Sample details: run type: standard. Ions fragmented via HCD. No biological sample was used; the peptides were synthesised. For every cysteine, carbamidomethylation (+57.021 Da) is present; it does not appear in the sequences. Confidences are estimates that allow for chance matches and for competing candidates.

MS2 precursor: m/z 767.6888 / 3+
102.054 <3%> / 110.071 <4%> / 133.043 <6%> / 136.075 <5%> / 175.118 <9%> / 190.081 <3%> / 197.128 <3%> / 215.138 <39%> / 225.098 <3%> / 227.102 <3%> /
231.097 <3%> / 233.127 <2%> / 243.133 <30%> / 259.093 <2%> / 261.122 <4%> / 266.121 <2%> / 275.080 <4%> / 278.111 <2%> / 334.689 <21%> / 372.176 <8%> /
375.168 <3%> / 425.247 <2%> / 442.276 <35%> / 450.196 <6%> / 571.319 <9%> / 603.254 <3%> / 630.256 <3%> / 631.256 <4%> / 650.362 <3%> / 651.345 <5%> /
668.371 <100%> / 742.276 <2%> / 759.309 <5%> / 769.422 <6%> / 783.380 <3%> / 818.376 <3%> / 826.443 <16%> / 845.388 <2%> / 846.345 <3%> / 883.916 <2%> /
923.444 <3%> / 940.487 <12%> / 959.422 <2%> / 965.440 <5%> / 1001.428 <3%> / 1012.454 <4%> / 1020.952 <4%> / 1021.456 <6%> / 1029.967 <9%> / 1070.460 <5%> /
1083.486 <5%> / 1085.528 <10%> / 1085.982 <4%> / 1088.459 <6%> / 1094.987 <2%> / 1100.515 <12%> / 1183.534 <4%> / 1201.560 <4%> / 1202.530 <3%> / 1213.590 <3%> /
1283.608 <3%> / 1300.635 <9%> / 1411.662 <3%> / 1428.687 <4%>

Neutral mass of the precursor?
A neutral mass of 2300.045 Da follows from (m/z − 1.00728) × 3.

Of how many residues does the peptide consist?
It has 20 residues.

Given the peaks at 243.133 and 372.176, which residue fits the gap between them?
The gap amounts to 129.043; the matching residue is glutamate (E) at residue mass 129.043.

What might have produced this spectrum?
1. LEEYNSHQSLCNGTPEGPLR [confident, 99%]

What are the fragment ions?
y1 (175.118), y4 (442.276), y5 (571.319), y6 (668.371), y6++ (334.689), y7 (769.422), y8 (826.443), y9 (940.487), y10 (1100.515), y11 (1213.590), y12 (1300.635), y13 (1428.687), y14++ (783.380), y16++ (883.916), y17++ (965.440), y18++ (1029.967), b2 (243.133), b3 (372.176), b8 (1001.428), b9 (1088.459), b10 (1201.560), y4-NH3 (425.247), y6-H2O (650.362), y6-NH3 (651.345), y9-NH3 (923.444), y10-NH3 (1083.486), y12-NH3 (1283.608), y13-NH3 (1411.662), y15-NH3++ (818.376), y18-H2O++ (1020.952), y18-NH3++ (1021.456), y19-NH3++ (1085.982), b9-H2O (1070.460), b10-H2O (1183.534), a2 (215.138), internal-SH (225.098), internal-PE (227.102), internal-EE-CO (231.097), internal-EE (259.093), internal-CN (275.080), internal-YN (278.111), Imm-E (102.054), Imm-H (110.071), Imm-C(cam) (133.043), Imm-Y (136.075)

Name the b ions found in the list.
b2, b3, b8, b9 and b10.

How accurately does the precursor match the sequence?
Referenced to the computed m/z of 767.6903, the error is -2.0 ppm.

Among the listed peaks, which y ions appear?
y1, y4, y5, y6, y7, y8, y9, y10, y11, y12, y13, y14, y16, y17 and y18.

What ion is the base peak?
The ion observed at m/z 668.371 is y6. It represents the last 6 residues (PEGPLR), charge 1+.